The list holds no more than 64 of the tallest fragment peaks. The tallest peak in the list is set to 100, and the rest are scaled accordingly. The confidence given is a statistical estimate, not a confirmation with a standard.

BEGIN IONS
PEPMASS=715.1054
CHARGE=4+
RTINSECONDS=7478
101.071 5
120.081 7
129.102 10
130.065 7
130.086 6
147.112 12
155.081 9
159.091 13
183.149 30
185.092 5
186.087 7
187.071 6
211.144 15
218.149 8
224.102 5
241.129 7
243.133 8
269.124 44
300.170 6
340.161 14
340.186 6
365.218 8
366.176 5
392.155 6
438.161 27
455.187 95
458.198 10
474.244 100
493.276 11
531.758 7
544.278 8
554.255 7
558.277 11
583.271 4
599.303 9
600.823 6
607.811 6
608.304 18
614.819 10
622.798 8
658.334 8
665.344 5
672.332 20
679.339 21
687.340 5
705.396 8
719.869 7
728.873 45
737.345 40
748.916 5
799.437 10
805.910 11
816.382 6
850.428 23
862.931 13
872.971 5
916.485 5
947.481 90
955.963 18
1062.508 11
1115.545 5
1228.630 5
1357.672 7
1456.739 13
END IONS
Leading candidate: ARDDTKEWLIEVPGNADPLEDQFAK - secure, 99%
PTMs: none; Elemental formula: C126H193N33O43; Monoisotopic mass: 2856.3930 Da; Share of listed intensity explained: 83%; Source protein: Ribosome biogenesis regulatory protein homolog (RRS1, Q15050); Observed mass: 2856.392 Da; Order not fixed by the main ion series: A1-D4, T5-K6, W8-L9, P13-G14
Labelled peaks: 101.071 (imm(Q)), 120.081 (imm(F)), 129.102 (y1-H2O), 130.086 (y1-NH3), 147.112 (y1), 155.081 (int(PG)), 159.091 (imm(W)), 183.149 (int(PL-CO)), 186.087 (int(NA)), 187.071 (int(AD)), 211.144 (int(PL)), 218.149 (y2), 243.133 (int(IE)), 269.124 (int(PGN)), 300.170 (int(WL)), 340.161 (int(PGNA)), 340.186 (int(PLE)), 365.218 (y3), 455.187 (int(PGNAD)), 458.198 (b4), 474.244 (y8^2), 493.276 (y4), 531.758 (y9^2), 558.277 (b9^2), 583.271 (int(PLEDQ)), 599.303 (b16^3), 608.304 (y5), 614.819 (b10^2), 679.339 (b11^2), 687.340 (b6), 719.869 (b12-H2O^2), 728.873 (b12^2), 737.345 (y6), 805.910 (b14^2), 816.382 (b7), 850.428 (y7), 862.931 (b15^2), 947.481 (y8), 955.963 (b17^2), 1062.508 (y9), 1115.545 (b9), 1228.630 (b10), 1357.672 (b11), 1456.739 (b12)

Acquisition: This sample is of Homo sapiens origin. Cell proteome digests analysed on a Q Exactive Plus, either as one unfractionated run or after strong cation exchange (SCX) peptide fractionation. Sample details: method: strong cation exchange fractionation; extract: strong cation exchange peptide fraction; fraction: SCX fraction 5. Enzyme: trypsin. The fragments were produced by HCD.